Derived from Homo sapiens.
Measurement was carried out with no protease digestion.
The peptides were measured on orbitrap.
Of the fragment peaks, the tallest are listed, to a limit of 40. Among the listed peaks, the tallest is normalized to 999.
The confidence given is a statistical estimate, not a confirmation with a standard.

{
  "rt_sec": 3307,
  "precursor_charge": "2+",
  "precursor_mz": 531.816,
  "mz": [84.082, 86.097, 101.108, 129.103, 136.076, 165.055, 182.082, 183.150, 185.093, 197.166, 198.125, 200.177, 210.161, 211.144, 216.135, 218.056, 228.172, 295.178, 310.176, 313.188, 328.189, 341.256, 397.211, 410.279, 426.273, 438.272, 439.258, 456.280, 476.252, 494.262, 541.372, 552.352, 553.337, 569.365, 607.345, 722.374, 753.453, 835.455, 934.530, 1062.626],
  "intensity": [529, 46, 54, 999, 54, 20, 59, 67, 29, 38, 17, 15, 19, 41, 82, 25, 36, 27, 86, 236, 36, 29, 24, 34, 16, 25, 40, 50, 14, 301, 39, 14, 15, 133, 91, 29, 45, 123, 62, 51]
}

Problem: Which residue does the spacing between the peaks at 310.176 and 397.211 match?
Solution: Spacing 87.035 -> serine (S), residue mass 87.032.

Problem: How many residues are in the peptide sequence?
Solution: The peptide has 9 residues.

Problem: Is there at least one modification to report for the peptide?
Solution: No.

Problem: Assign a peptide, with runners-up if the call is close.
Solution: KVLDIPSKY
Assignment confidence: 99%

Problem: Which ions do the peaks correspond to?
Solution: 182.082 (y1+), 310.176 (y2+), 397.211 (y3+), 494.262 (y4+), 607.345 (y5+), 722.374 (y6+), 835.455 (y7+), 934.530 (y8+), 228.172 (b2+), 341.256 (b3+), 456.280 (b4+), 569.365 (b5+), 753.453 (b7+), 476.252 (y4-H2O+), 210.161 (b2-H2O+), 211.144 (b2-NH3+), 438.272 (b4-H2O+), 439.258 (b4-NH3+), 101.108 (a1+), 200.177 (a2+), 541.372 (a5+), 1062.626 (precursor+), 295.178 (PSK-H2O internal), 313.188 (PSK internal), 328.189 (VLD internal), 426.273 (IPSK internal), 84.082 (imm(K-NH3)), 86.097 (imm(L/I)), 136.076 (imm(Y))

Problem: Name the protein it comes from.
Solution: Lysine-specific demethylase 5A (KDM5A, P29375), residues 1587 to 1595.